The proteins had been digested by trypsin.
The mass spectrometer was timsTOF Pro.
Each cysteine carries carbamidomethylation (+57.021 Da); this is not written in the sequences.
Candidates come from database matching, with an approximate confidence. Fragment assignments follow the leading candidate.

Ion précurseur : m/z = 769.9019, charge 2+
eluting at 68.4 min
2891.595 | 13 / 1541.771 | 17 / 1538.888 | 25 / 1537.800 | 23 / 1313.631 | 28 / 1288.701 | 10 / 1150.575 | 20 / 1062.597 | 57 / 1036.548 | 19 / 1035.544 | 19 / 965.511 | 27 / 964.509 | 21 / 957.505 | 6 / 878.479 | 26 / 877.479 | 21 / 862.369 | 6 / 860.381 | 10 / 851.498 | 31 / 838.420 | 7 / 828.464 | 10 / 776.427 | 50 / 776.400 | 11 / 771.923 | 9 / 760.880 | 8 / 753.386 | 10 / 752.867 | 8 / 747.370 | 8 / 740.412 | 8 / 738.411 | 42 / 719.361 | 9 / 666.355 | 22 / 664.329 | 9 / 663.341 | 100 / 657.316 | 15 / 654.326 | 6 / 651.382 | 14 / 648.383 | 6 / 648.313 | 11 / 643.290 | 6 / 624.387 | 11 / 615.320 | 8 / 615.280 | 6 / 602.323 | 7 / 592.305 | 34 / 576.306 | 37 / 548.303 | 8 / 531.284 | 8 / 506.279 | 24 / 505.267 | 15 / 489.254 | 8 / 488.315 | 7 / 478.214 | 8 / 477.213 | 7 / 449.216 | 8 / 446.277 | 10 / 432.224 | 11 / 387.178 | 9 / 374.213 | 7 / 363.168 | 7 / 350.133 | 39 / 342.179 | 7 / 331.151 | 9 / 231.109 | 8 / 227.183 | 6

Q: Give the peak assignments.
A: 488.315 = y4; 651.382 = y5 +Y; 738.411 = y6 +S; 851.498 = y7 +L; 1062.597 = y9 +PN; 363.168 = b3 +FSQ; 477.213 = b4 +N; 449.216 = a4

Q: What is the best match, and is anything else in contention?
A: {"FSQNPNLSYSIIR": "almost certain, 99%"}